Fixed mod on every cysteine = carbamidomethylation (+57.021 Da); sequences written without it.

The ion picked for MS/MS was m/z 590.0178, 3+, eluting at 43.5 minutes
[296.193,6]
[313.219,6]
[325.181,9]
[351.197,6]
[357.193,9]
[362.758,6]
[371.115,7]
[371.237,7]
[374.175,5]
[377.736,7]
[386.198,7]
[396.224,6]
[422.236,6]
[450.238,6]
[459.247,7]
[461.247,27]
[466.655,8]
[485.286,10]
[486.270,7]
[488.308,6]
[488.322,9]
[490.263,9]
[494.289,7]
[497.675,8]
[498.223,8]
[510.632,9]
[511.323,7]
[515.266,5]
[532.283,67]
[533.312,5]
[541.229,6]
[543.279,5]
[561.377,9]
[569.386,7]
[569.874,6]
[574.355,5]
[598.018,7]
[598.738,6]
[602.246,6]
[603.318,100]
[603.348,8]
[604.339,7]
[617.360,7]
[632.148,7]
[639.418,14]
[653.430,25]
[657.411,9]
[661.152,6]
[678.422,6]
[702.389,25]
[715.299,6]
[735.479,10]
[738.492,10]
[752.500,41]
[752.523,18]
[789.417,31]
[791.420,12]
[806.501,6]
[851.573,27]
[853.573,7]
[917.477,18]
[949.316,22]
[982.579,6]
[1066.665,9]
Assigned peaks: 461.247 is y4, 532.283 is y5 +A, 603.318 is y6 +A, 702.389 is y7 +V, 789.417 is y8 +S, 917.477 is y9 +Q, 459.247 is y9^2, 653.430 is b6, 752.500 is b7 +V, 851.573 is b8 +V, 1066.665 is b10 +QS, 450.238 is y9-18^2, 735.479 is b7-17, 574.355 is b11-18^2
Candidate peptides:
* IKNLLAVVQSVAAQSAR	99%
Mods: none
Source protein: histidine kinase (CCNA_03675, A0A0H3CCT3)
Residues: 287-303
Protein's organism: Caulobacter vibrioides

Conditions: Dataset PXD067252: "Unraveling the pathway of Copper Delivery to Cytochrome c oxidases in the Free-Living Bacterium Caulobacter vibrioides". The sample material stems from Caulobacter vibrioides NA1000. The protease here was trypsin. The peptides were measured on timsTOF Pro.